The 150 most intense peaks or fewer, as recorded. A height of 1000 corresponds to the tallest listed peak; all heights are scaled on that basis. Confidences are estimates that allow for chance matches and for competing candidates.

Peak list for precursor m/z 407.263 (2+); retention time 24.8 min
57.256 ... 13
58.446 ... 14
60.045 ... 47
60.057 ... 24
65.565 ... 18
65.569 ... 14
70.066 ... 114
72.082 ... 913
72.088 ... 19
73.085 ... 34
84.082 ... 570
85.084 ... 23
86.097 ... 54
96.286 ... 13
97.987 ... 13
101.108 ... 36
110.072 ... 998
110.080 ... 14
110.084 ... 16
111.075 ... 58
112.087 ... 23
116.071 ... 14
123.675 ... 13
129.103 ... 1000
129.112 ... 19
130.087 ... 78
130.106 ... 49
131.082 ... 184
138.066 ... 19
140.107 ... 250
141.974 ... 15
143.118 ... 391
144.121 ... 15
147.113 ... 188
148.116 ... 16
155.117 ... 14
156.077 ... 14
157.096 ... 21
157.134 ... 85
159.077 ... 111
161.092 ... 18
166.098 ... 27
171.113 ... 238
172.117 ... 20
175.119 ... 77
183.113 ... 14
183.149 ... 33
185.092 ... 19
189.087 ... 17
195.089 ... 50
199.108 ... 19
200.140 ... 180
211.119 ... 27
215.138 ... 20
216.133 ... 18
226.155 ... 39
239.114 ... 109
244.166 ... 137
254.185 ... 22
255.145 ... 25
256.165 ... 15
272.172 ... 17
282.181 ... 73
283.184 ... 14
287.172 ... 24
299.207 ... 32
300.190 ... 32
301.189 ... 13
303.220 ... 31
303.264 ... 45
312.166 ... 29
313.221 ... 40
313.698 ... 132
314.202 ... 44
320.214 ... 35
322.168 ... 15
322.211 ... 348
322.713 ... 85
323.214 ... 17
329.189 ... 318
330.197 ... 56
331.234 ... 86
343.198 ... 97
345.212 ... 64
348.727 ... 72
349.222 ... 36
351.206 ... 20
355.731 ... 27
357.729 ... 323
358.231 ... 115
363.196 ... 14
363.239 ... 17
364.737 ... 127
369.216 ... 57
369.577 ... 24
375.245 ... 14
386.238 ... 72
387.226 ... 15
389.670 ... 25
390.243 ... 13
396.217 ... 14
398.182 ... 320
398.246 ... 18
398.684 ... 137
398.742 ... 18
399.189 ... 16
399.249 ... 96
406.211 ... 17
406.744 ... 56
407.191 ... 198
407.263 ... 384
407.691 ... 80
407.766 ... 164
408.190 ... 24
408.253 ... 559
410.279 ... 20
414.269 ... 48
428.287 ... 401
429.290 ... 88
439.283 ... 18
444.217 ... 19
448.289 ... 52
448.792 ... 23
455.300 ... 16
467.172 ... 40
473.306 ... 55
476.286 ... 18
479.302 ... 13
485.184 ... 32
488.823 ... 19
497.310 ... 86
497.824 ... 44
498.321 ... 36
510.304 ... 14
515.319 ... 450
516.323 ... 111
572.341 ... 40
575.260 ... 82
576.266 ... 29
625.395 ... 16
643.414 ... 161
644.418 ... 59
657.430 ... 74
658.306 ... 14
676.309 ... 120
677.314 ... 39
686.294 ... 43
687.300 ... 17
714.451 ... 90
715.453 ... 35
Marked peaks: 147.113 = y1 +K; 331.234 = y2 +K[+56.0262]; 428.287 = y3 +P; 515.319 = y4 +S; 643.414 = y5 +K; 322.211 = y5++; 714.451 = y6 +A; 357.729 = y6++; 171.113 = b2 +VA; 299.207 = b3 +K; 386.238 = b4 +S; 129.103 = y1-H2O; 130.087 = y1-NH3; 313.221 = y2-H2O; 410.279 = y3-H2O; 497.310 = y4-H2O; 313.698 = y5-NH3++; 348.727 = y6-H2O++; 282.181 = b3-NH3; 369.216 = b4-NH3; 143.118 = a2; 407.263 = prec++; 287.172 = AKS internal; 60.045 = S immonium; 70.066 = P immonium; 72.082 = V immonium; 84.082 = K-NH3 immonium; 101.108 = K immonium; 73.085 = V immonium iso1; 85.084 = K-NH3 immonium iso1; 130.106 = y1-H2O iso1; 144.121 = a2 iso1; 148.116 = y1 iso1; 172.117 = b2 iso1; 283.184 = b3-NH3 iso1; 314.202 = y5-NH3++ iso1; 322.713 = y5++ iso1; 323.214 = y5++ iso2; 358.231 = y6++ iso1; 407.766 = prec++ iso1; 429.290 = y3 iso1; 516.323 = y4 iso1; 644.418 = y5 iso1; 715.453 = y6 iso1
Ranked matches:
  VAKSPK[+56.0262]K [good]
Bond coverage: 6 of 6
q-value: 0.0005
Precursor neutral mass: 812.511 Da
Stretches of unproven order: none

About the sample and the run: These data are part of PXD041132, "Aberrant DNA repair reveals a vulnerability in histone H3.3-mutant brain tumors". The sample was prepared from Homo sapiens. Sample details: strain: U2OS; material: cells (histone gel bands from total extract). The proteins were cleaved with trypsin. Spectra from Q Exactive HF, fragmentation method HCD.